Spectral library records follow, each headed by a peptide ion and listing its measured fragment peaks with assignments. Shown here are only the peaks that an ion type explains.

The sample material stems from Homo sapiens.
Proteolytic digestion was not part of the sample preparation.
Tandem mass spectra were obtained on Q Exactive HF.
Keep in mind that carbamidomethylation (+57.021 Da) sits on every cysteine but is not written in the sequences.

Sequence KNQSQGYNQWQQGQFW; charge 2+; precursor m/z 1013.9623
159.092 : 20 imm(W)
186.088 : 26 internal QG
205.098 : 34 y1
216.098 : 11 internal QS
243.109 : 11 internal NQ
314.147 : 33 internal QQG
333.156 : 17 internal GQF
352.166 : 100 y2
371.204 : 7 b3
442.204 : 12 internal QQGQ
461.215 : 10 internal QGQF
586.295 : 11 b5
665.303 : 26 y5
774.350 : 11 b13²⁺
789.352 : 8 b7-NH3
793.363 : 13 y6
806.379 : 30 b7
920.421 : 19 b8
1031.454 : 11 b9-NH3
1048.482 : 39 b9
1217.534 : 8 b10-NH3
1234.556 : 38 b10
1345.591 : 13 b11-NH3
1362.621 : 47 b11
1490.672 : 19 b12
1547.691 : 7 b13
1658.738 : 15 b14-NH3
1675.748 : 19 b14
1805.801 : 38 b15-NH3
Confidence: very strong

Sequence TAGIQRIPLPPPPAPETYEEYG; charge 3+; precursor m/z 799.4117
173.093 : 2 b2
183.150 : 3 internal IP-CO
211.144 : 3 internal IP
227.103 : 4 internal PE
230.114 : 5 b3
237.124 : 2 internal TY-CO
239.103 : 28 y2
241.082 : 3 internal EE-H2O
247.108 : 6 internal TY-H2O
259.093 : 8 internal EE
265.119 : 5 internal TY
275.103 : 5 internal YE-H2O
293.113 : 9 internal YE
310.140 : 7 internal PET-H2O
328.151 : 4 internal PET
343.198 : 4 b4
350.135 : 3 y3-H2O
363.204 : 3 internal PPPA
422.156 : 3 internal YEE
460.256 : 10 internal PPPPA
480.330 : 3 internal RIPL
620.257 : 7 internal PETYE
627.357 : 5 b6
740.444 : 11 b7
749.300 : 7 internal PETYEE
837.496 : 4 b8
922.580 : 15 a9
950.580 : 100 b9
1047.632 : 25 b10
1144.676 : 11 b11
1241.737 : 4 b12
1409.828 : 23 b14
1736.969 : 2 b17
2158.117 : 18 b20
Confidence: very strong

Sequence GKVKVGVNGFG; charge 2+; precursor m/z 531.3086
84.081 : 21 imm(K-NH3)
120.081 : 100 imm(F)
169.097 : 5 b2-NH3
186.124 : 33 b2
205.097 : 14 y2-H2O
223.108 : 30 y2
267.181 : 12 b3-H2O
285.192 : 15 b3
319.140 : 15 internal NGF
411.255 : 7 b9-H2O²⁺
413.289 : 9 b4
512.354 : 14 b5
522.793 : 10 precursor-NH3²⁺
569.378 : 9 b6
668.445 : 14 b7
777.425 : 10 y8
782.488 : 15 b8
839.509 : 65 b9
876.493 : 17 y9
Confidence: very strong

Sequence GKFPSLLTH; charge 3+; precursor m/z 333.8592
70.066 : 31 imm(P)
84.082 : 8 imm(K-NH3)
86.097 : 70 imm(L/I)
110.072 : 23 imm(H)
120.081 : 8 imm(F)
156.077 : 100 y1
185.609 : 6 y3²⁺
186.124 : 16 b2
217.134 : 3 internal FP-CO
239.115 : 18 y2-H2O
245.130 : 3 internal FP
257.125 : 50 y2
315.182 : 15 b3-H2O
352.199 : 7 y3-H2O
370.209 : 49 y3
430.245 : 5 b4
483.293 : 15 y4
489.283 : 2 a5
499.266 : 13 b5-H2O
517.278 : 16 b5
570.324 : 3 y5
Confidence: very strong

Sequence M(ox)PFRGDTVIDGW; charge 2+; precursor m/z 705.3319
120.081 : 18 imm(F)
159.092 : 32 imm(W)
173.129 : 9 internal TV-CO
201.124 : 12 internal TV
205.098 : 46 y1
229.119 : 11 internal ID
262.119 : 40 y2
328.187 : 45 internal VID
359.135 : 6 y3-H2O
377.146 : 8 y3
451.711 : 9 b8-H2O²⁺
673.328 : 5 precursor-CH4SO²⁺
720.315 : 5 b6
821.362 : 28 b7
856.432 : 15 b8-CH4SO
892.436 : 4 a8
902.417 : 4 b8-H2O
920.432 : 100 b8
969.511 : 12 b9-CH4SO
1005.518 : 19 a9
1033.516 : 60 b9
1084.538 : 14 b10-CH4SO
1141.563 : 15 b11-CH4SO
1148.540 : 29 b10
1205.558 : 27 b11
Confidence: very strong